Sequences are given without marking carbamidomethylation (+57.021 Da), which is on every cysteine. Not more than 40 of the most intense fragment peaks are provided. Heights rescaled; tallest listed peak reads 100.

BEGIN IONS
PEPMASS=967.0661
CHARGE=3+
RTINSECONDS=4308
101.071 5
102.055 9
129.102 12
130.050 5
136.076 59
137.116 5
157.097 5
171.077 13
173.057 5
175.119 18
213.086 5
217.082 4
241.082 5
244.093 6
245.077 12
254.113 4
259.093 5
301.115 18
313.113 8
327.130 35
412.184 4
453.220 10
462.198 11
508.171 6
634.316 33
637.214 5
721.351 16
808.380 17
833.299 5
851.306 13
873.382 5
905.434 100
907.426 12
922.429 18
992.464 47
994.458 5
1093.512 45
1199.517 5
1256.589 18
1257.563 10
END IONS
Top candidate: SGSM(+15.99)EEDVDTSPGGDYYTSPSSPTSSSR
Confidence: good, 90%
Modifications: oxidation on M4; Chemical formula: C116H175N31O54S; Calculated mass: 2898.1621 Da; Precursor error: +4.9 ppm; Intensity explained: 73%; Bonds covered: 11 of 27; Species: Homo sapiens; Residues whose order the peaks leave open: S1-E5, D7-V8, D9-S11, P12-Y17, P23-S27
Annotation: 102.055 (imm(E)), 136.076 (imm(Y)), 173.057 (int(GD)), 175.119 (y1), 217.082 (int(DT)), 241.082 (int(EE-H2O)), 245.077 (int(ED)), 259.093 (int(EE)), 327.130 (int(PGGD)), 453.220 (y9²⁺), 508.171 (b5), 634.316 (y6), 637.214 (b6), 721.351 (y7), 808.380 (y8), 833.299 (b8-H2O), 851.306 (b8), 873.382 (y17²⁺), 905.434 (y9), 992.464 (y10), 1093.512 (y11)

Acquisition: In terms of species, the sample is from Homo sapiens. Sample details: material: breast tumour tissue (FFPE) spiked with super-SILAC mix. Digestion protease: trypsin. Fragmented using HCD.